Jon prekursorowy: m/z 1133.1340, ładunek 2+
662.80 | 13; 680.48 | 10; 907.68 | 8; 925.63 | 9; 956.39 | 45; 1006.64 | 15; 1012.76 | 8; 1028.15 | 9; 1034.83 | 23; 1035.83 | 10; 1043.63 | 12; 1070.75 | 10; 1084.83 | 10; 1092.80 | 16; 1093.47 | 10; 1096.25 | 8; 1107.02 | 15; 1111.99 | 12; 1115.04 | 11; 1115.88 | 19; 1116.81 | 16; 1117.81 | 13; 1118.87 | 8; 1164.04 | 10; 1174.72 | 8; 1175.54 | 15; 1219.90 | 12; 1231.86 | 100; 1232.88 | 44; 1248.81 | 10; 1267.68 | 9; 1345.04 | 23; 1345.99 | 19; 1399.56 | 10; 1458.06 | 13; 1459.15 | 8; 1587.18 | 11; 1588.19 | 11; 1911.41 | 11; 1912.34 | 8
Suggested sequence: QILPNIEIIPIDYANAAIQR
Est. probability: 90%
Runners-up: n/a
Molecular formula: C103H169N27O30
Calculated monoisotopic mass: 2264.2529 Da
Error: +0.3 ppm
Cleavages seen: 7 of 19
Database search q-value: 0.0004
Species: Selaginella moellendorffii
Order not fixed by the main ion series: Q1-I2, N5-I6, P10-R20
Labelled peaks:
  662.80 b6-NH3
  907.68 y16++
  956.39 y17++
  1012.76 y18++
  1034.83 b9
  1035.83 b9 13C
  1115.04 b10-NH3
  1231.86 y11
  1232.88 y11 13C
  1345.04 y12
  1345.99 y12 13C
  1458.06 y13
  1459.15 y13 13C
  1587.18 y14
  1588.19 y14 13C
  1911.41 y17
  1912.34 y17 13C

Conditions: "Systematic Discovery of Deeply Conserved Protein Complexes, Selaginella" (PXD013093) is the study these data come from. The sample originates from Selaginella moellendorffii. Cleavage enzyme: trypsin. Instrument used: Orbitrap Fusion Lumos. The fragment scans are low resolution (about ±0.5 m/z).